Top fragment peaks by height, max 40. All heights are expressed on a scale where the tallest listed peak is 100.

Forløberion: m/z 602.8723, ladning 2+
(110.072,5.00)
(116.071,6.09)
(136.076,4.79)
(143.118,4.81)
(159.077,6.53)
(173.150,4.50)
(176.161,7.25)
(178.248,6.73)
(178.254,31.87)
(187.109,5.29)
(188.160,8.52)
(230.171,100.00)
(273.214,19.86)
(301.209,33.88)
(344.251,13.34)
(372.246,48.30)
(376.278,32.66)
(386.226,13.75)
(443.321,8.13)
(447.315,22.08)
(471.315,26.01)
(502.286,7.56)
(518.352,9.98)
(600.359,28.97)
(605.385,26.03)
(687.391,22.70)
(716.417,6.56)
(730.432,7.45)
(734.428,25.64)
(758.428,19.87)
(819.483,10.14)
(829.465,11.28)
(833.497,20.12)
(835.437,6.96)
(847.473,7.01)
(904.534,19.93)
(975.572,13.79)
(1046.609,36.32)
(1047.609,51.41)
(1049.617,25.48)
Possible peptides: {"[TMT6plex]-AAVESAAK[TMT6plex]": "99%"}
Mods: a TMT 6/10/11-plex tag on the N-terminus and a TMT 6/10/11-plex tag on K8
Formula: C47[13C]8H95N11[15N]2O16
Monoisotopic mass: 1203.7229 Da
Mass error: +5.9 ppm
Intensity explained: 66%
Cleavages seen: 7 of 7
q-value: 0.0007
From protein: Uncharacterized protein (Dhaf_1524, B8FP51)
Protein positions: 361-368
Observed mass: 1203.730 Da
Termini: one end was not made by the enzyme
Stretches of unproven order: none
Fragment matches: 159.077: SA internal | 230.171: whole tag | 273.214: a_1 | 301.209: b_1 | 344.251: a_2 | 372.246: b_2 | 376.278: y_1 | 443.321: a_3 | 447.315: y_2 | 471.315: b_3 | 518.352: y_3 | 600.359: b_4 | 605.385: y_4 | 687.391: b_5 | 716.417: y_5-H2O | 730.432: a_6 | 734.428: y_5 | 758.428: b_6 | 829.465: b_7 | 833.497: y_6 | 904.534: y_7

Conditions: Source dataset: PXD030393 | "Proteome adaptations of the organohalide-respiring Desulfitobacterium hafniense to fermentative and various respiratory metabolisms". Organism: Desulfitobacterium hafniense DCB-2. Sample conditions: strain: DCB-2; material: cells; extract: OFF-Gel peptide fraction; fraction: 06. Enzymatic digestion was performed using trypsin. These are HCD spectra acquired on Orbitrap Fusion Lumos.